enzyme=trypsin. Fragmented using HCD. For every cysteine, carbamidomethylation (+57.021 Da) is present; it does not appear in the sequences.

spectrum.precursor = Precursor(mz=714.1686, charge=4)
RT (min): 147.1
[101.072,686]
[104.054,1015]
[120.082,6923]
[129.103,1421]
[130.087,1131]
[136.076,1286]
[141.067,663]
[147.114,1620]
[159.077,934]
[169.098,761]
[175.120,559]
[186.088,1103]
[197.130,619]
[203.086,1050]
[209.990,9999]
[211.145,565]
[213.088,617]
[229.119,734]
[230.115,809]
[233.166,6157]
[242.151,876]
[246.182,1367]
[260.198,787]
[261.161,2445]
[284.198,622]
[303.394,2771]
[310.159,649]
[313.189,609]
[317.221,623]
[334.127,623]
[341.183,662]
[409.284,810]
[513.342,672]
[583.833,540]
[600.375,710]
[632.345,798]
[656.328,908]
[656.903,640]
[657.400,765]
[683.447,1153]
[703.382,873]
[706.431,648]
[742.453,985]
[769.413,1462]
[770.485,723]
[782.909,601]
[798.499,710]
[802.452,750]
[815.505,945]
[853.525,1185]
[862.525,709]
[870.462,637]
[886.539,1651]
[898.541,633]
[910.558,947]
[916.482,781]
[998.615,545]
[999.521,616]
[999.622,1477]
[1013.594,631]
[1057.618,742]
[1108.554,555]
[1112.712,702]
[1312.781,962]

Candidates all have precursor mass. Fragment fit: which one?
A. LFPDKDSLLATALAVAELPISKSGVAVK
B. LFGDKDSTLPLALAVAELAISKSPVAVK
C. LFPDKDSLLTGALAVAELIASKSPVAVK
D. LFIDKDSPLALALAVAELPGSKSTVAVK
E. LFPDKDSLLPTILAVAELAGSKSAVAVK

C, LFPDKDSLLTGALAVAELIASKSPVAVK.

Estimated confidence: confident, 99%
Assigned peaks: 120.08 is imm F, 233.17 is a2, 261.16 is b2, 886.54 is y9, 147.11 is y1, 999.62 is y10, 129.10 is y1-18, 246.18 is y2, 853.53 is y18-18^2, 130.09 is y1-17, 1312.78 is y13, 815.51 is y8, 159.08 is internal-TG, 656.33 is internal-PDKDSL, 242.15 is internal-GAL, 230.12 is internal-TGA, 916.48 is b8, 657.40 is y13^2 13C, 600.38 is y6, 798.50 is y16^2, 862.53 is y18^2, 1112.71 is y11, 513.34 is y5, 141.07 is internal-TG-18, 341.18 is internal-PDK, 706.43 is y14^2, 656.90 is y13^2, 317.22 is y3, 284.20 is internal-LAV, 197.13 is internal-PV, 213.09 is internal-PD, 313.19 is internal-KSP